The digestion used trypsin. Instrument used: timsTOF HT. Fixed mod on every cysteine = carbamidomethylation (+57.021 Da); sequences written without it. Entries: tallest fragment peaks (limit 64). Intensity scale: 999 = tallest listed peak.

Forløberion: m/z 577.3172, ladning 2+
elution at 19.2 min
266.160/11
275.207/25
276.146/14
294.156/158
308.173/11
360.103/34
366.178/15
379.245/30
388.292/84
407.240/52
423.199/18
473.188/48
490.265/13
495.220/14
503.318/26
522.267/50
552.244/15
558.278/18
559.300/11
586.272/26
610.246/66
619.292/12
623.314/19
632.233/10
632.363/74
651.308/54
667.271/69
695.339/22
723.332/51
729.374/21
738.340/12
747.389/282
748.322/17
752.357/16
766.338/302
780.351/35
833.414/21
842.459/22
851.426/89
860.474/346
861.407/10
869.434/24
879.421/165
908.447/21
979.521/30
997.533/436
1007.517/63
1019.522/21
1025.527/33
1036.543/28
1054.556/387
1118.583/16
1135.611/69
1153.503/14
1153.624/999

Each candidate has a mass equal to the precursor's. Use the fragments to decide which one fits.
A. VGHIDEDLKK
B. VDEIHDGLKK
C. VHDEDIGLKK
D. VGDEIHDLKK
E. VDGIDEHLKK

Answer: A

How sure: 99%
Fragment assignments: a3 = 266.160; y2 = 275.207; b3-H2O = 276.146; b3 = 294.156; y5-NH3++ = 308.173; internal DED = 360.103; internal HID = 366.178; a4 = 379.245; y3 = 388.292; b4 = 407.240; internal GHID = 423.199; internal IDED = 473.188; y8-H2O++ = 490.265; internal HIDE = 495.220; y4 = 503.318; b5 = 522.267; a6 = 623.314; y5 = 632.363; b6 = 651.308; y6-H2O = 729.374; a7 = 738.340; y6 = 747.389; b7-H2O = 748.322; b7 = 766.338; y7-H2O = 842.459; a8 = 851.426; y7 = 860.474; b8-H2O = 861.407; b8 = 879.421; y8-H2O = 979.521; y8 = 997.533; b9 = 1007.517; y9-H2O = 1036.543; y9 = 1054.556; precursor = 1153.624